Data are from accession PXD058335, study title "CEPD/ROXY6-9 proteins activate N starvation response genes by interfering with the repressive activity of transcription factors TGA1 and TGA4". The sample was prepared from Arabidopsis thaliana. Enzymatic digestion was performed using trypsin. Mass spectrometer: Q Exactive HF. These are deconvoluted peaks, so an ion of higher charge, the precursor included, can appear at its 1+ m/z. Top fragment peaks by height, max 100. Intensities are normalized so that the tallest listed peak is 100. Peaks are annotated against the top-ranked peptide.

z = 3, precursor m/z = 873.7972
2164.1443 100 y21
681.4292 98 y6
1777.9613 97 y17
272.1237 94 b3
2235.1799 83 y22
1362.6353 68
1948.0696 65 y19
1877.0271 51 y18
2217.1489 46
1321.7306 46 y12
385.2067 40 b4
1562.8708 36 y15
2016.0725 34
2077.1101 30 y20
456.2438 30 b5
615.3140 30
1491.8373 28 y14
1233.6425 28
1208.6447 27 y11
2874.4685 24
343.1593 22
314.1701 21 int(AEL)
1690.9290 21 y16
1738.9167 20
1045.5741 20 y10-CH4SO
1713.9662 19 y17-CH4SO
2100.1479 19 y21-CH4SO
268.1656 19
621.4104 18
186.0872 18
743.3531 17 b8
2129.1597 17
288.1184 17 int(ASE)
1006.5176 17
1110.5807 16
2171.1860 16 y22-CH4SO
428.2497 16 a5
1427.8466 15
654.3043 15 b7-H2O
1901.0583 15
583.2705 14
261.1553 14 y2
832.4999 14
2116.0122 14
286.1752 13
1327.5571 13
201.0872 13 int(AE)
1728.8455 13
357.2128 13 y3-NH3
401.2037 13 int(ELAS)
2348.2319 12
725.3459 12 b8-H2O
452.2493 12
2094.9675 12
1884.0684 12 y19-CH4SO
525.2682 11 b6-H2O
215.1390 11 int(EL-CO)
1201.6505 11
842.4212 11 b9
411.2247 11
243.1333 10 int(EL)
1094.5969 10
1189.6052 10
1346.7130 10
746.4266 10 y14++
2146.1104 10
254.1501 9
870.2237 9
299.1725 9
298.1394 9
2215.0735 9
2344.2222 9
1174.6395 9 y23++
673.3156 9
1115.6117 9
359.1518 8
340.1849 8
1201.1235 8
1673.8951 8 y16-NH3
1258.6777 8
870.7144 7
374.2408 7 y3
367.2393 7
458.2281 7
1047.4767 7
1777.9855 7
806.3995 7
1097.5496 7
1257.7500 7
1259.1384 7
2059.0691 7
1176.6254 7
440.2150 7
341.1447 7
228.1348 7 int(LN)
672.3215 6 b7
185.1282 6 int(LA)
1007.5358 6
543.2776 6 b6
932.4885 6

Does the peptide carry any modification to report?
Yes. Modification(s): oxidation on M18.

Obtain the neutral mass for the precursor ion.
Applying (m/z − 1.00728) × 3 yields 2618.370 Da.

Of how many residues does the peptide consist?
The peptide is 26 residues long.

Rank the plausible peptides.
AAELASEAVSQAGILVSM[+15.9949]GHPPLLNK (very high, 98%)

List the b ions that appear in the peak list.
b3, b4, b5, b6, b7, b8 and b9.

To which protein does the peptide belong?
Protein SWOLLEN 1 (SWO1, F4JP43), residues 1436 to 1461 (not unique: other genes encoding it, 5).